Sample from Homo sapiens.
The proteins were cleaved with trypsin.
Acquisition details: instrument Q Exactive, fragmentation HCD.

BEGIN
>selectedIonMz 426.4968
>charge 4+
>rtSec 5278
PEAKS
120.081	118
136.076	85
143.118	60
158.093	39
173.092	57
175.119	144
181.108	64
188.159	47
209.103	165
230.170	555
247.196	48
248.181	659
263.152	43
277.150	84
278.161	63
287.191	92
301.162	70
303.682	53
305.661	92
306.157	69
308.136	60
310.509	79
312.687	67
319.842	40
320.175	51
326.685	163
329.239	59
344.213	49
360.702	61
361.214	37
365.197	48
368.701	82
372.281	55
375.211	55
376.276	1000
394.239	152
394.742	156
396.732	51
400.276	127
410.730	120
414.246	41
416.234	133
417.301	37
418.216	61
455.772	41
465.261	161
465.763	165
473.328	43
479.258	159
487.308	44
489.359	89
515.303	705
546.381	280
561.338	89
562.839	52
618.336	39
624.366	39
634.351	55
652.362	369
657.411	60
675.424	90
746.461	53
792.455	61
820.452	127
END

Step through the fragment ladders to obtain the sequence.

The 4+ precursor ion, m/z 426.4968, has neutral mass 1701.958 Da.

y ladder, read from the C-terminal end, beginning with water plus a proton (19.018):
y1 376.276: +357.258 = K(+229.16)
y2 489.359: +113.083 = L/I
y3 546.381: +57.022 = G
y4 675.424: +129.043 = E
y5 746.461: +71.037 = A
Last y -> MH+ (whole peptide): 956.50 = a gap of unknown composition

The b series goes from the N-terminus, and its starting value is a proton (1.007):
b1 287.191: +286.184 = G with the terminal +229.16
b2 400.276: +113.085 = L/I
b3 515.303: +115.027 = D
b4 652.362: +137.059 = H
b6 820.452: +168.090 = possibly A + P

Between the cleavages of b 820.452 and y 746.461, by the precursor mass: 137.06 = H

What the steps support is [+229.1629]-GLDH<168.090>HAEGLK[+229.1629]; they leave the rest open. Any L could be I.

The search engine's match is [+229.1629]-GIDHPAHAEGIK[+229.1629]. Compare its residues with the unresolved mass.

168.090 = PA (calculated 168.090)
The peptide's calculated mass is 1701.957 Da.

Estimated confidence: 99%
Fragment annotation: 376.276 = y1 | 515.303 = b3 | 230.170 = intact tag | 652.362 = b4 | 546.381 = y3 | 209.103 = int(AH) | 326.685 = b4^2 | 479.258 = b7^2 | 400.276 = b2 | 820.452 = b6 | 410.730 = b6^2 | 287.191 = b1 | 675.424 = y4 | 489.359 = y2 | 306.157 = int(HPA) | 181.108 = int(AH-CO) | 792.455 = a6 | 657.411 = y4-H2O | 634.351 = b4-H2O | 375.211 = b5^2 | 372.281 = a2 | 746.461 = y5 | 487.308 = a3 | 319.842 = b7^3 | 624.366 = a4